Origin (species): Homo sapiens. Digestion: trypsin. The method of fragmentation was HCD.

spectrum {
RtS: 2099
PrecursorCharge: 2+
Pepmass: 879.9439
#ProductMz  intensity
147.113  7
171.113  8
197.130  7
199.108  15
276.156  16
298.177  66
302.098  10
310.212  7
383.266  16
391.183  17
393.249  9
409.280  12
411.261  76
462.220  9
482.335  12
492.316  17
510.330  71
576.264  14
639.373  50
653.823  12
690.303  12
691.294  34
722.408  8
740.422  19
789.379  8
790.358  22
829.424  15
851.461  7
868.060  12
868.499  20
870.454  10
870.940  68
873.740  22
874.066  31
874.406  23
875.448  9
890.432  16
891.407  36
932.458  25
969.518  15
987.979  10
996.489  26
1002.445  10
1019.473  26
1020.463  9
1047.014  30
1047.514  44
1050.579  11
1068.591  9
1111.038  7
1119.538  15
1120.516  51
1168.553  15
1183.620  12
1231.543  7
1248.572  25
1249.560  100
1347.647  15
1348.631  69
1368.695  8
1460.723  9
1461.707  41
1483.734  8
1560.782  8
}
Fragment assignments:
147.113 → y1
171.113 → a2
197.130 → PV internal
199.108 → b2
276.156 → y2
298.177 → b3
310.212 → PVL internal
383.266 → a4
391.183 → y3
393.249 → b4-18
409.280 → PVLV internal
411.261 → b4
462.220 → y4
482.335 → a5
492.316 → b5-18
510.330 → b5
576.264 → y5
639.373 → b6
691.294 → y6
722.408 → b7-18
740.422 → b7
790.358 → y7
829.424 → y15^2
851.461 → b8-17
870.940 → precursor-18^2
891.407 → y8
969.518 → b9
1002.445 → y9-17
1019.473 → y9
1050.579 → b10-18
1068.591 → b10
1120.516 → y10
1183.620 → b11
1231.543 → y11-18
1249.560 → y11
1348.631 → y12
1368.695 → b13
1461.707 → y13
1483.734 → b14
1560.782 → y14
Best hit: TPVLVETQTVDNAN[Deamidated]EK [99%]
Mods: deamidation on N14
Monoisotopic mass: 1757.8683 Da
Precursor mass error: +2.8 ppm
Explained intensity: 71%
Bond coverage: 15 of 15
Measured neutral mass: 1757.873 Da